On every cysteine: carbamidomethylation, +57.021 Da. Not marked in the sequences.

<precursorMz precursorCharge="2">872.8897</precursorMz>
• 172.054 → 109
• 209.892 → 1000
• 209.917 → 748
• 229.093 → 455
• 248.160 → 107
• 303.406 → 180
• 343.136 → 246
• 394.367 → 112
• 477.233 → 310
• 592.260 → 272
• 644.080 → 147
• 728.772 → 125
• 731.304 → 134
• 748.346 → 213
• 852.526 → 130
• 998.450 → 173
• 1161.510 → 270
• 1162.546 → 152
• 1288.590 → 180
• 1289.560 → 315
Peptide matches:
#1 NNNLGAYSYGVN(deam)NN(deam)TK, probability 0.60
#2 NNNLGAYSYGVN(deam)N(deam)NTK, probability 0.30
#3 NNNLGAYSYGVNN(deam)N(deam)TK, probability 0.05
These differ only in where the modification sits.
Ions assigned for the leading candidate:
• 172.054 → 109 (?)
• 209.892 → 1000 (?)
• 209.917 → 748 (?)
• 229.093 → 455 (b2)
• 248.160 → 107 (y2)
• 303.406 → 180 (?)
• 343.136 → 246 (b3)
• 394.367 → 112 (?)
• 477.233 → 310 (y4)
• 592.260 → 272 (y5)
• 644.080 → 147 (?)
• 728.772 → 125 (?)
• 731.304 → 134 (?)
• 748.346 → 213 (y7)
• 852.526 → 130 (?)
• 998.450 → 173 (y9)
• 1161.510 → 270 (y10)
• 1162.546 → 152 (?)
• 1288.590 → 180 (?)
• 1289.560 → 315 (y12)

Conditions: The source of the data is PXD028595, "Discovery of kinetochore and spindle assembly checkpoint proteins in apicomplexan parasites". Species of origin: Plasmodium berghei anka. Experimental condition: strain: ANKA; extract: immunoprecipitation (on-bead digest). Analysis was carried out on Q Exactive HF.